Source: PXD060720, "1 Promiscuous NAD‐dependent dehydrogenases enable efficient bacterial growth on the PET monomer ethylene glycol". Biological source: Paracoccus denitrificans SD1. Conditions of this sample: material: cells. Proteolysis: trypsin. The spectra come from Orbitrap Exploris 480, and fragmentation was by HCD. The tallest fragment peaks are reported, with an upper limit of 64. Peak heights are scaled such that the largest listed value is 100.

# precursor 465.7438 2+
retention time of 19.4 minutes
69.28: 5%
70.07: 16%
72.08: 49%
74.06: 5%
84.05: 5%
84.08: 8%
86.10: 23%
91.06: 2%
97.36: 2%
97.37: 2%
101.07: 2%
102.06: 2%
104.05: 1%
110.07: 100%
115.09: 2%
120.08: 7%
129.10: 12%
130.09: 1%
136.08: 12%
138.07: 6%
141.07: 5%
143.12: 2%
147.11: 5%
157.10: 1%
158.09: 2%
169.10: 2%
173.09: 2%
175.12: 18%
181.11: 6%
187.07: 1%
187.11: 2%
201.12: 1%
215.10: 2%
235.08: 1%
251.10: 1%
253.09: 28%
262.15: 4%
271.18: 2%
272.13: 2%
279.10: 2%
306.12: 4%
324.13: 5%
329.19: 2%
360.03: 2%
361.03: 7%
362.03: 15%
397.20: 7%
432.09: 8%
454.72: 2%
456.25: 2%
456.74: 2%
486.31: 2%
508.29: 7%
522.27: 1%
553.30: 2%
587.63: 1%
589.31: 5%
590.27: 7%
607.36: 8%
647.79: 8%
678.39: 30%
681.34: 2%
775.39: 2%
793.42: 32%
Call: HDAVGYIR
How sure: 99%
Mods: none | Monoisotopic mass: 929.4719 Da | Share of listed intensity explained: 66% | Protein: Transcriptional regulator, GntR family (Pden_3677, A1B8A0) | Position in protein: 125-132 | Observed mass: 929.473 Da | Order taken from the database: G5-I7
Peak assignments: y(1) (175.12), y(4) (508.29), y(5) (607.36), y(6) (678.39), y(7) (793.42), b(2) (253.09), b(3) (324.13), y(1)-NH3 (158.09), y(2)-NH3 (271.18), b(2)-H2O (235.08), b(3)-H2O (306.12), precursor-H2O²⁺ (456.74), int. VG-CO (129.10), int. VG (157.10), int. DA (187.07), Imm-V (72.08), Imm-L/I (86.10), Imm-H (110.07), Imm-Y (136.08)